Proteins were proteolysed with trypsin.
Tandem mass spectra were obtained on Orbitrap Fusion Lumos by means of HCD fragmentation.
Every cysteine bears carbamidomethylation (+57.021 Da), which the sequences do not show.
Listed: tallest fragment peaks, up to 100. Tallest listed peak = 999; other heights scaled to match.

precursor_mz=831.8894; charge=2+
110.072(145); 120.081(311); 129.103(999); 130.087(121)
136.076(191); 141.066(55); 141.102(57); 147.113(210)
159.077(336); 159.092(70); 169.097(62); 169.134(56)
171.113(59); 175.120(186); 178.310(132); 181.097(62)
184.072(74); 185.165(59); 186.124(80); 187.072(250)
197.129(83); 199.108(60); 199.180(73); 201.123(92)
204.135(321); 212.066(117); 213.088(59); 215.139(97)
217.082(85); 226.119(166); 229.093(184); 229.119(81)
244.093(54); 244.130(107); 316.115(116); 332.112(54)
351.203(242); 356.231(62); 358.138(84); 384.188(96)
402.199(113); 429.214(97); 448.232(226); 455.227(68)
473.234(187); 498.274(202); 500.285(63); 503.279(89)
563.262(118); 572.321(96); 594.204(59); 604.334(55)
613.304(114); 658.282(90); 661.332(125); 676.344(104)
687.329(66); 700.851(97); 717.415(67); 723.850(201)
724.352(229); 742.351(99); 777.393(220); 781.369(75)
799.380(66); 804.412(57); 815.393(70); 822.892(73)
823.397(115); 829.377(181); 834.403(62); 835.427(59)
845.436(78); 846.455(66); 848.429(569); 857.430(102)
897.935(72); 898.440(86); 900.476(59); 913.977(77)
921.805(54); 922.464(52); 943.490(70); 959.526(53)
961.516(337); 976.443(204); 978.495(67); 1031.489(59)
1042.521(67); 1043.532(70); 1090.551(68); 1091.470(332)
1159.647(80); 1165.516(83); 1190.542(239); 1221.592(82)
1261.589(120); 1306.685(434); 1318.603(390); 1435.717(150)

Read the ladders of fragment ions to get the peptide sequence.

Neutral precursor mass: 1661.764 Da, from m/z 831.8894 at charge 2+.

y series, reading in from the C-terminus, initial value water plus a proton (19.018):
y1 147.113: +128.095 = K
y2 204.135: +57.022 = G
y3 351.203: +147.068 = F
y4 498.274: +147.071 = F
y5 613.304: +115.030 = D
y6 742.351: +129.047 = perhaps E
y7 829.377: +87.026 = S
y8 976.443: +147.066 = F
y9 1091.470: +115.027 = D
y10 1190.542: +99.072 = V
y11 1261.589: +71.047 = A
y12 1318.603: +57.014 = G
Delta (MH+ - last y): 344.17 = residues left unassigned

b series, reading in from the N-terminus, initial value a proton (1.007):
b2 217.082: +216.075 = a mass that would fit D + T, or E + S
b4 402.199: +185.117 = a mass that would fit G + K
b5 473.234: +71.035 = A
b7 687.329: +214.095 = a mass that would fit D + V
b8 834.403: +147.074 = F
b? 1165.516: +331.113 = residues left unassigned

Joining the ladders at b 217.082 and y 1318.603: 128.09 = K

Reading, N- to C-terminus: [gap 216.075]KGAVDFS[gap 129.047]DFFGK (unresolved stretches are given as masses).

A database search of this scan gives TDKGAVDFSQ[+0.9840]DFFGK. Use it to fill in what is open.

216.075 = TD (calculated 216.075)
129.047 = Q[+0.9840] (calculated 129.043)
Peptide mass: 1661.757 Da (calculated).

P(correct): 98%
Peak identities: 120.081 (imm. F), 129.103 (y1-H2O+), 130.087 (y1-NH3+), 147.113 (y1+), 186.124 (y2-H2O+), 204.135 (y2+), 217.082 (b2+), 332.112 (SQ[+0.9840]D internal), 351.203 (y3+), 356.231 (KGAV internal), 384.188 (b4-H2O+), 402.199 (b4+), 455.227 (b5-H2O+), 473.234 (b5+), 498.274 (y4+), 613.304 (y5+), 687.329 (b7+), 723.850 (y13++), 724.352 (y13++ isotope), 742.351 (y6+), 781.369 (y14++), 822.892 (precursor-H2O++), 823.397 (precursor-H2O++ isotope), 829.377 (y7+), 834.403 (b8+), 976.443 (y8+), 1091.470 (y9+), 1165.516 (b11+), 1190.542 (y10+), 1261.589 (y11+), 1318.603 (y12+)